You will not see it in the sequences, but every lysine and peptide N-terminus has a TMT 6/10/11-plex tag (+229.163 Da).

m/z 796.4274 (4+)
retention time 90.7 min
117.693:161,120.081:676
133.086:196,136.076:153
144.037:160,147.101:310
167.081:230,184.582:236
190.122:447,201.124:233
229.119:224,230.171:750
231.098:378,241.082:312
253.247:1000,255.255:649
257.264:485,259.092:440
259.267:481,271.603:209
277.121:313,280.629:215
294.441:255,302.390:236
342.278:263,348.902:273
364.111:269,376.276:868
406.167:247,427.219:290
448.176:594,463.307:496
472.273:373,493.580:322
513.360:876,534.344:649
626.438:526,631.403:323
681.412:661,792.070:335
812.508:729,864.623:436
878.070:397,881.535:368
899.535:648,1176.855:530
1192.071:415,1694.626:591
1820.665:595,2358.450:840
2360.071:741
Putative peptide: AVILGESLATEEEEFVLPSEEFASK
Reliability: highly likely
Also possible: none found
Chemical formula: C138[13C]8H230N28[15N]2O48
Precursor mass error: +3.7 ppm
Intensity explained: 34%
Cleavages seen: 8 of 24
Source protein: acetate--CoA ligase (KIW84_033054, A0A9D4Y095)
Location: 87-111
Order not fixed by the main ion series: A1-I3, G5-E6, L8-E21
Peak assignments: 513.360 b3 | 376.276 y1 | 230.171 tag ion | 812.508 b6 | 120.081 immonium F | 681.412 y4 | 534.344 y3 | 899.535 b7 | 626.438 b4 | 463.307 y2 | 881.535 b7-H2O | 427.219 int. LPSE

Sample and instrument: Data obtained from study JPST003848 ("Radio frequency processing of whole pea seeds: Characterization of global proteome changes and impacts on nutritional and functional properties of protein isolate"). Sample source (organism): Lathyrus oleraceus subsp. oleraceus. Sample conditions: material: seed protein isolate. The protein sample was treated with trypsin for digestion. Analysis was carried out on Q Exactive.